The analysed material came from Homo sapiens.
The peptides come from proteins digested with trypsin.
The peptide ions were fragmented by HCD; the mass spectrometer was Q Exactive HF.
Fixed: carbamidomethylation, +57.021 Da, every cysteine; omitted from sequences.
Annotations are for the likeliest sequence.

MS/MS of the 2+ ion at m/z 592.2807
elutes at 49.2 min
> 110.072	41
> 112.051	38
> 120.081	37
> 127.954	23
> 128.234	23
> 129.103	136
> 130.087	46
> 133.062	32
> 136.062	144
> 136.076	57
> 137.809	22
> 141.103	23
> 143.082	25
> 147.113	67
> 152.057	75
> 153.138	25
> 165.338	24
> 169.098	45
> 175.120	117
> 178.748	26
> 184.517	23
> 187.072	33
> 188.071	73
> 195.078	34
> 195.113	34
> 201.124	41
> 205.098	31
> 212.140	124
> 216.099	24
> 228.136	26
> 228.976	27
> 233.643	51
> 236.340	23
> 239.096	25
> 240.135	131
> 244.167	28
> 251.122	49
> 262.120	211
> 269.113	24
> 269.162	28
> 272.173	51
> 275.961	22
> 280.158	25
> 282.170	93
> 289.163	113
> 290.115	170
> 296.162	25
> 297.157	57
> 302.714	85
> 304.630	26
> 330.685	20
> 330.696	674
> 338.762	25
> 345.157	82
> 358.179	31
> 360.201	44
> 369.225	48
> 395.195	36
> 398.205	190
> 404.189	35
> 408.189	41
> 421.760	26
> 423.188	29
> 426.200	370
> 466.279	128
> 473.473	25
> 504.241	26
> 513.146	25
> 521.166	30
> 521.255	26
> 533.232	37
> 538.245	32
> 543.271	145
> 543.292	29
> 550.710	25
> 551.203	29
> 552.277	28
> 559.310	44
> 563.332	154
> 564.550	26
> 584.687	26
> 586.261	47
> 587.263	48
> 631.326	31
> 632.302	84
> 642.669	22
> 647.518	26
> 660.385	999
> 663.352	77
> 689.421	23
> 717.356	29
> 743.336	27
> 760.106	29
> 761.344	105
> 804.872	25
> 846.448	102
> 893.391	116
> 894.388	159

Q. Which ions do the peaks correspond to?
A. 175.120 = y1 +R, 272.173 = y2 +P, 369.225 = y3 +P, 466.279 = y4 +P, 563.332 = y5 +P, 282.170 = y5^2, 660.385 = y6 +P, 330.696 = y6^2, 846.448 = y8 +GE, 240.135 = b3-H3PO4, 297.157 = b4-H3PO4, 426.200 = b5-H3PO4, 717.356 = b8-H3PO4, 543.292 = p-H3PO4^2, 187.072 = int(GE), 195.113 = int(PP)

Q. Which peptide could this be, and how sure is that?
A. GS[Phospho]LGEPPPPPR
Match probability: 99%
Competing matches: none found

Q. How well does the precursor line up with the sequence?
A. theoretical_mz=592.2790; error=+2.9 ppm.

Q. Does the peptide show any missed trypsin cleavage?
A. There are none.

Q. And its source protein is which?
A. C-Jun-amino-terminal kinase-interacting protein 1 (MAPK8IP1, Q9UQF2), residues 354 to 364.